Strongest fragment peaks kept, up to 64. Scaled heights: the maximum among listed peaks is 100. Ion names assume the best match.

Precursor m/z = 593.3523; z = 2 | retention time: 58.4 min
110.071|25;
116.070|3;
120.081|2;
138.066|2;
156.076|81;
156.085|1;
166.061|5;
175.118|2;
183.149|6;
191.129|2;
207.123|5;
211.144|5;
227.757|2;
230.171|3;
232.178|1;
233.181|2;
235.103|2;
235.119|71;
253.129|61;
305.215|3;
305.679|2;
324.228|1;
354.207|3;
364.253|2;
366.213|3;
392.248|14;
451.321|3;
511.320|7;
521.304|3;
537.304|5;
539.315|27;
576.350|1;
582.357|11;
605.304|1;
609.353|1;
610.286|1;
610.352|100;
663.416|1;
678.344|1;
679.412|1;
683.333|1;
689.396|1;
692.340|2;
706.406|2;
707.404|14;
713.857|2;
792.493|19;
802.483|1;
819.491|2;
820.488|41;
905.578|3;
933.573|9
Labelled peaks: immonium H (110.071), immonium F (120.081), y1-H2O (138.066), y1 (156.076), int PI-CO (183.149), int PI (211.144), y2-H2O (235.119), y2 (253.129), tag ion (305.215), int PIL (324.228), a1 (364.253), y3 (366.213), b1 (392.248), a2 (511.320), b2-H2O (521.304), b2 (539.315), y5 (576.350), a3 (582.357), b3 (610.352), a4 (679.412), b4-H2O (689.396), b4 (707.404), a5 (792.493), b5-H2O (802.483), b5 (820.488), a6 (905.578), b6 (933.573)
ID: (+304.21)-SFAPILPH
Confidence: secure, 99%
Other contenders: none
Modifications: a TMTpro tag on the N-terminus
Formula: C51[13C]7H89N11[15N]2O13
Monoisotopic mass: 1184.6878 Da
Precursor mass error: +1.9 ppm
Share of listed intensity explained: 90%
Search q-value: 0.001
Protein match: Isoleucine--tRNA ligase, mitochondrial (IARS2, Q9NSE4)
Species: Homo sapiens
Neutral mass: 1184.690 Da

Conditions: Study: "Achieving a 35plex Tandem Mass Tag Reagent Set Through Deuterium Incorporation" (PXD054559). Source organism: Homo sapiens. Sample details: material: cells. Cleavage enzyme: trypsin. For these spectra the fragmentation method was HCD.